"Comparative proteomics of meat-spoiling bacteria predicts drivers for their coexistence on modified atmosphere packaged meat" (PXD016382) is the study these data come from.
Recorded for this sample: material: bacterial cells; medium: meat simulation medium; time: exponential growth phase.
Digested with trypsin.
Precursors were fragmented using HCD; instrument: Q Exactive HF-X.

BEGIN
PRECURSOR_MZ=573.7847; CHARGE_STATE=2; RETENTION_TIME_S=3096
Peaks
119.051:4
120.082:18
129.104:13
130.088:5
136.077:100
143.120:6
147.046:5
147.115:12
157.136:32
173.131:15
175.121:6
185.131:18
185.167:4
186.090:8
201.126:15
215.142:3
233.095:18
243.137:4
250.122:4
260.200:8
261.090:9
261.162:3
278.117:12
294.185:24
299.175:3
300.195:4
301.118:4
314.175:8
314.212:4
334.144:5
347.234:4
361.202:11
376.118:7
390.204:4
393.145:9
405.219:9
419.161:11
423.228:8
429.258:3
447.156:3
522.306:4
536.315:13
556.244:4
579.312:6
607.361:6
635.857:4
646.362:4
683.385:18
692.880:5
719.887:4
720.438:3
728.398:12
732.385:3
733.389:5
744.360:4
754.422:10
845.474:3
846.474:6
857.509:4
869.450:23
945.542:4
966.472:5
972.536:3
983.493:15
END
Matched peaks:
m/z 147.115: y1+
m/z 294.185: y2+
m/z 423.228: y3+
m/z 536.315: y4+
m/z 683.385: y5+
m/z 754.422: y6+
m/z 869.450: y7+
m/z 983.493: y8+
m/z 278.117: b2+
m/z 393.145: b3+
m/z 129.104: y1-H2O+
m/z 130.088: y1-NH3+
m/z 405.219: y3-H2O+
m/z 966.472: y8-NH3+
m/z 261.090: b2-NH3+
m/z 376.118: b3-NH3+
m/z 447.156: b4-NH3+
m/z 250.122: a2+
m/z 215.142: internal LE-CO
m/z 243.137: internal LE
m/z 261.162: internal FL
m/z 301.118: internal NDA
m/z 334.144: internal DAF
m/z 390.204: internal FLE
m/z 120.082: immonium F
m/z 136.077: immonium Y
Match: YNDAFLEFK (0.99)
PTMs: none; Chemical formula: C55H75N11O16; Precursor error: +13.5 ppm; Share of listed intensity explained: 56%; Bond coverage: 8 of 8; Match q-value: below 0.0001; Observed mass: 1145.555 Da; Residues whose order the peaks leave open: none